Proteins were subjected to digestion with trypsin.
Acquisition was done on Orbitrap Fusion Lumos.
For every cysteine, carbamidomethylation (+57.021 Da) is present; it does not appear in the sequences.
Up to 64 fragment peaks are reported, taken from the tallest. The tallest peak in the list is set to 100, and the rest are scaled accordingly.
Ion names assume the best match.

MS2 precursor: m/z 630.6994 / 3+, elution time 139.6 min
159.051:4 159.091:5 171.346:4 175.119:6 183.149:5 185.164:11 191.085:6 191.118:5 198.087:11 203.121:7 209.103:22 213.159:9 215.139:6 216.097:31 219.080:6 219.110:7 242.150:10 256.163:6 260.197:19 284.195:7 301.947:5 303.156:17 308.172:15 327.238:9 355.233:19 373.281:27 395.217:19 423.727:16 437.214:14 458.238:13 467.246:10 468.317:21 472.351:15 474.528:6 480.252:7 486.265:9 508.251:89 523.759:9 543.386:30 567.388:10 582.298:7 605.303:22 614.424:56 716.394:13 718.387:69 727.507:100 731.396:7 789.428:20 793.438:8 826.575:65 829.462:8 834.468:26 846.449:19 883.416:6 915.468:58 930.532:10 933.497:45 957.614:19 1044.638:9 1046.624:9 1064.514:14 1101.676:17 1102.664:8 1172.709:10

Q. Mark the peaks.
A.
y2 +LK 260.197
y3 +L 373.281
y4 +V 472.351
y5 +A 543.386
y6 +A 614.424
y7 +L 727.507
y8 +V 826.575
y9 +M 957.614
y10 +S 1044.638
y11 +G 1101.676
y12 +A 1172.709
b2 +AH 209.103
b3 +V 308.172
b4 +E 437.214
b4^2 219.110
b5 +A 508.251
b6 +P 605.303
b6^2 303.156
b7 +I 718.387
b8 +A 789.428
b8^2 395.217
b9 +G 846.449
b9^2 423.727
b10^2 +S 467.246
b11 +M 1064.514
b12^2 +V 582.298
b10-H2O 915.468
b10-H2O^2 458.238
b11-H2O^2 523.759
int(VL-CO) 185.164
int(SM-CO) 191.085
int(AGS-H2O) 198.087
int(VL) 213.159
int(AGS) 216.097
int(SM) 219.080
int(IAG) 242.150
int(LAA) 256.163
int(VLA) 284.195
int(VLAA) 355.233

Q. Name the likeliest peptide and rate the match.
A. AHVEAPIAGSMVLAAVLLK (99%)